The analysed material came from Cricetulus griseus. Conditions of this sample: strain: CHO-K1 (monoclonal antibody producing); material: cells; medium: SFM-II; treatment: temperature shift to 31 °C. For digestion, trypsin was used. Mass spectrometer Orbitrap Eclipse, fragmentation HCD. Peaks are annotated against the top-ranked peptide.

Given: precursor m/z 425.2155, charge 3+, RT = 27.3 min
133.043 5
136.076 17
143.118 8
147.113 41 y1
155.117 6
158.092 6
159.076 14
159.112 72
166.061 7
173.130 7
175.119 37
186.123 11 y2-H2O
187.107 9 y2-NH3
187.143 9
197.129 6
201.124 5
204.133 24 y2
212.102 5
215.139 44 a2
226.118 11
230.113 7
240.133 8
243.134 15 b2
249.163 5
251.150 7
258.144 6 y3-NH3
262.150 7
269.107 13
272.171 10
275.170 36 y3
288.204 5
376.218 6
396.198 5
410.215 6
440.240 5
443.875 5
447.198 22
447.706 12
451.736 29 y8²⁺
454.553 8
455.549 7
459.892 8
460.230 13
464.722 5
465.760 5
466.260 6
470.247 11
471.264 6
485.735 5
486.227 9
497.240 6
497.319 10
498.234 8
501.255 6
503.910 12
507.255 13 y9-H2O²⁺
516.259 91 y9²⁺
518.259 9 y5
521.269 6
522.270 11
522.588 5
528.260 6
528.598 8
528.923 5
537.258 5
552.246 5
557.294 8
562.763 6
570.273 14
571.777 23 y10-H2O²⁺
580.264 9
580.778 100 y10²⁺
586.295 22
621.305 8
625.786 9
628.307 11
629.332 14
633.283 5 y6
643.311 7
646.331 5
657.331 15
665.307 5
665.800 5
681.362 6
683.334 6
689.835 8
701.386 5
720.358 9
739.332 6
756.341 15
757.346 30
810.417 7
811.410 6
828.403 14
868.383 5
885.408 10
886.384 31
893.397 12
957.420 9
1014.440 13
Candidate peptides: {"LEELRDQDAGK": 0.99}
Modifications: none | Calculated mass: 1272.6310 Da | Precursor mass error: -5.0 ppm | Matched intensity: 35% | Measured neutral mass: 1272.625 Da